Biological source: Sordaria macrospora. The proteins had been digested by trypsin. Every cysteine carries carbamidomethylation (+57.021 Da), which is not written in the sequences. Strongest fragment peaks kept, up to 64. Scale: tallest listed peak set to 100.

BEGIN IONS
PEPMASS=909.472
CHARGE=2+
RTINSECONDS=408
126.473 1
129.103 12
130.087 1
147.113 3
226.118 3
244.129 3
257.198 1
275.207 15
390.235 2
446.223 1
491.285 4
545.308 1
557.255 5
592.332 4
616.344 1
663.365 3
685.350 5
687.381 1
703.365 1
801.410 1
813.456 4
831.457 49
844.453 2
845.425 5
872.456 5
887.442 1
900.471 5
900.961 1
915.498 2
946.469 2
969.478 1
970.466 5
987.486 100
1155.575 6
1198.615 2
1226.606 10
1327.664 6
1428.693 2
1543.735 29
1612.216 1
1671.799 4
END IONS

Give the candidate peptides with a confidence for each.
RLSTSAANADPAATTDKK
Confidence: almost certain, 99%
Could also be: none in contention

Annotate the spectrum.
| m/z | ion |
|---|---|
| 987.486 | b10 |
| 831.457 | y8 |
| 1543.735 | b16 |
| 275.207 | y2 |
| 129.103 | y1-H2O |
| 1226.606 | b13 |
| 1327.664 | b14 |
| 1155.575 | b12 |
| 970.466 | b10-NH3 |
| 900.471 | parent-H2O++ |
| 557.255 | internal-PAATTD |
| 872.456 | b9 |
| 1671.799 | b17 |
| 592.332 | y5 |
| 491.285 | y4 |
| 813.456 | y8-H2O |
| 663.365 | y6 |
| 147.113 | y1 |
| 244.129 | internal-DK |
| 1428.693 | b15 |
| 390.235 | y3 |
| 946.469 | y9 |
| 1198.615 | a13 |
| 130.087 | y1-NH3 |
| 687.381 | b7 |
| 900.961 | parent-NH3++ |
| 446.223 | internal-TTDK |
| 801.410 | b8 |
| 969.478 | b10-H2O |
| 545.308 | b5 |
| 616.344 | b6 |
| 257.198 | y2-H2O |

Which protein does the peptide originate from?
Uncharacterized protein (SMACR_01839, A0A8S9A0M4), residues 60 to 77.

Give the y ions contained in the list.
y1, y2, y3, y4, y5, y6, y8 and y9.

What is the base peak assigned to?
m/z 987.486 is assigned as b10, that is, the first 10 residues (RLSTSAANAD), charge 1+.